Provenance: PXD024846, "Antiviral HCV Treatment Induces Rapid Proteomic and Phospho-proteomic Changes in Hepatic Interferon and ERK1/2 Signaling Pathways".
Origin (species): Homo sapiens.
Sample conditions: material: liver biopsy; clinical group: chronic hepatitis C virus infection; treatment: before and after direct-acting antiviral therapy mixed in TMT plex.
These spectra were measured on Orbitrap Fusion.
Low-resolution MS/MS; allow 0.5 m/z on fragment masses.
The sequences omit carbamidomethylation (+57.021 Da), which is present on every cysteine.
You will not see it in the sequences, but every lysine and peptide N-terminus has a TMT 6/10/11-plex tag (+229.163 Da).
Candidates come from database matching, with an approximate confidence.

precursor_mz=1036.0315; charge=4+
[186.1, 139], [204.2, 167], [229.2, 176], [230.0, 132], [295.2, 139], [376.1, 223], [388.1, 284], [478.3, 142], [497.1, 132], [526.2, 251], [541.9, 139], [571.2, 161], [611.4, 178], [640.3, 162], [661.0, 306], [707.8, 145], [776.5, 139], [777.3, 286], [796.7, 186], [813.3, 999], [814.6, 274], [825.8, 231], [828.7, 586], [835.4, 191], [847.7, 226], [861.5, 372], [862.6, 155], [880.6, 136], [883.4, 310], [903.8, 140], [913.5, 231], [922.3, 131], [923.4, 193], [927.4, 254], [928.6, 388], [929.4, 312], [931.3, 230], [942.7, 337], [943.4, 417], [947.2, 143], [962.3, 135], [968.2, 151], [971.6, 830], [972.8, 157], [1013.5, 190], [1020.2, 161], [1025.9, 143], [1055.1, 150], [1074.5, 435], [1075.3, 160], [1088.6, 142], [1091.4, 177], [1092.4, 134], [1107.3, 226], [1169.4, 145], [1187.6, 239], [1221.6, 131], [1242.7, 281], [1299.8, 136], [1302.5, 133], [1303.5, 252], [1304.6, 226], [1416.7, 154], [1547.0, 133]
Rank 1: LNS(+79.97)KPQDLTDAYGPPSNFLEIDIFNPQTVGVGR, probability 90% / LNSKPQDLT(+79.97)DAYGPPSNFLEIDIFNPQTVGVGR, probability 5%
The peaks do not settle the modification site.
Modifications: phosphorylation on S3 | Formula: C177[13C]8H289N44[15N]2O59P | Calculated monoisotopic mass: 4140.0975 Da | Mass error: -0.1 ppm | Order not shown by the fragments: L1-N2, S3-D7, L8-D10, P15-F18, L19-I21, P26-V29, G30-R33
Interpreted peaks under the best match:
m/z 229.2: b(2)(2+)
m/z 388.1: y(4)
m/z 526.2: b(3)-98
m/z 571.2: y(6)-17
m/z 661.0: b(7)(2+)
m/z 777.3: b(10)-98(2+)
m/z 813.3: y(8)
m/z 825.8: b(10)(2+)
m/z 861.5: b(11)(2+)
m/z 883.4: b(4)-98
m/z 922.3: b(13)-98(2+)
m/z 927.4: y(9)
m/z 943.4: b(12)(2+)
m/z 971.6: b(13)(2+)
m/z 1020.2: b(14)(2+)
m/z 1074.5: y(10)
m/z 1091.4: y(20)-18(2+)
m/z 1187.6: y(11)
m/z 1242.7: b(18)(2+)
m/z 1302.5: y(12)
m/z 1303.5: y(24)(2+) or b(7)-18
m/z 1416.7: b(8)-18